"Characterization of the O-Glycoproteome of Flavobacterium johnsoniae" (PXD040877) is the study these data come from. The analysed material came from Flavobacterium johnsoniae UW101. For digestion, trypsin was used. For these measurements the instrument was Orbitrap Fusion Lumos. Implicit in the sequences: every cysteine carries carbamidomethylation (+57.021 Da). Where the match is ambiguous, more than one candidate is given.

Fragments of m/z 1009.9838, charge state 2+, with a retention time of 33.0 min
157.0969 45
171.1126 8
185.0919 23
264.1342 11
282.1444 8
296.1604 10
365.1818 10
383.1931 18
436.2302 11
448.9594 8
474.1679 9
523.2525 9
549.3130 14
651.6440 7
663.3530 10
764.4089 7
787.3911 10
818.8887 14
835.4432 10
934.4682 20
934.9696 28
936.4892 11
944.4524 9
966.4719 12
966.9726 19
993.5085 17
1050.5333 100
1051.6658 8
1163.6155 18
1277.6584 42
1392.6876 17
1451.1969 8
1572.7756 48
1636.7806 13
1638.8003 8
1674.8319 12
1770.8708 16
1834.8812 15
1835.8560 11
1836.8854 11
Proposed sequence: SPPTPM[+15.9949]DNIGGTATNINFR, probability 0.99
Modifications: oxidation on M6; Molecular formula: C85H135N25O30S; Monoisotopic mass: 2017.9527 Da; Precursor error: +0.2 ppm; Bond coverage: 15 of 18; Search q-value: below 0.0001; Source protein: RagB/SusD domain protein (Fjoh_4094, A5FCG9); Protein positions: 609-627; Residues the ladder does not order: P5-M6, N17-R19
Fragment matches:
  157.0969 a2
  171.1126 int IG
  185.0919 b2
  264.1342 b3-H2O
  282.1444 b3
  296.1604 int PPT
  365.1818 b4-H2O
  383.1931 b4
  436.2302 y3
  474.1679 int PM[+15.9949]DN
  549.3130 y4
  663.3530 y5
  764.4089 y6
  818.8887 y15++
  835.4432 y7
  934.4682 y18-CH4SO++
  934.9696 y18-CH4SO++ M+1
  936.4892 y8
  966.4719 y18++
  966.9726 y18++ M+1
  993.5085 y9
  1050.5333 y10
  1163.6155 y11
  1277.6584 y12
  1392.6876 y13
  1572.7756 y15-CH4SO
  1636.7806 y15
  1770.8708 y17-CH4SO
  1834.8812 y17